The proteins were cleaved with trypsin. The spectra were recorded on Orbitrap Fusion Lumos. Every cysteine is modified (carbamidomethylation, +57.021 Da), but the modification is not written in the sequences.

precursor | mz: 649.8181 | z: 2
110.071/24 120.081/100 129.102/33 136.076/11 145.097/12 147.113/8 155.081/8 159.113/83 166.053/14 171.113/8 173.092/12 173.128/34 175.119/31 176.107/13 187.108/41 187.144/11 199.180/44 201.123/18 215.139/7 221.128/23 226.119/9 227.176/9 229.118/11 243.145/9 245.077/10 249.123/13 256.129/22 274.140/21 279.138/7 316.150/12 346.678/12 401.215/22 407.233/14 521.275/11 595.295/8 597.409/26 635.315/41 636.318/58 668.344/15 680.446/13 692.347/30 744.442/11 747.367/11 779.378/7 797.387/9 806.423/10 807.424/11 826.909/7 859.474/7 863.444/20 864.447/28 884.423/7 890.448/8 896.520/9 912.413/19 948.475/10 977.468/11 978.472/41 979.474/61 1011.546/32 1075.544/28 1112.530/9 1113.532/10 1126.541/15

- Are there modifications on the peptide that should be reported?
  Yes - oxidation on M11.

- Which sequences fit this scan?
  1. SVSLDEFNKLM[+15.9949] (near certain)

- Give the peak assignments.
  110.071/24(unassigned) 120.081/100(imm(F)) 129.102/33(unassigned) 136.076/11(unassigned) 145.097/12(unassigned) 147.113/8(unassigned) 155.081/8(unassigned) 159.113/83(a2) 166.053/14(y1) 171.113/8(unassigned) 173.092/12(unassigned) 173.128/34(unassigned) 175.119/31(unassigned) 176.107/13(unassigned) 187.108/41(b2) 187.144/11(unassigned) 199.180/44(unassigned) 201.123/18(unassigned) 215.139/7(y2-CH4SO) 221.128/23(unassigned) 226.119/9(unassigned) 227.176/9(unassigned) 229.118/11(unassigned) 243.145/9(unassigned) 245.077/10(unassigned) 249.123/13(unassigned) 256.129/22(b3-H2O) 274.140/21(b3) 279.138/7(y2) 316.150/12(int(SLD)) 346.678/12(unassigned) 401.215/22(unassigned) 407.233/14(y3) 521.275/11(y4) 595.295/8(unassigned) 597.409/26(unassigned) 635.315/41(unassigned) 636.318/58(unassigned) 668.344/15(y5) 680.446/13(unassigned) 692.347/30(unassigned) 744.442/11(unassigned) 747.367/11(unassigned) 779.378/7(y6-H2O) 797.387/9(y6) 806.423/10(unassigned) 807.424/11(unassigned) 826.909/7(unassigned) 859.474/7(unassigned) 863.444/20(unassigned) 864.447/28(unassigned) 884.423/7(unassigned) 890.448/8(unassigned) 896.520/9(unassigned) 912.413/19(y7) 948.475/10(unassigned) 977.468/11(unassigned) 978.472/41(unassigned) 979.474/61(unassigned) 1011.546/32(unassigned) 1075.544/28(unassigned) 1112.530/9(y9) 1113.532/10(y9 13C) 1126.541/15(unassigned)

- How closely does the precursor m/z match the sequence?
  Calc. m/z 649.8185, error -0.6 ppm.

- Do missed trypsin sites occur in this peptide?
  1, after K9.

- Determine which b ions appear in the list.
  b2 and b3.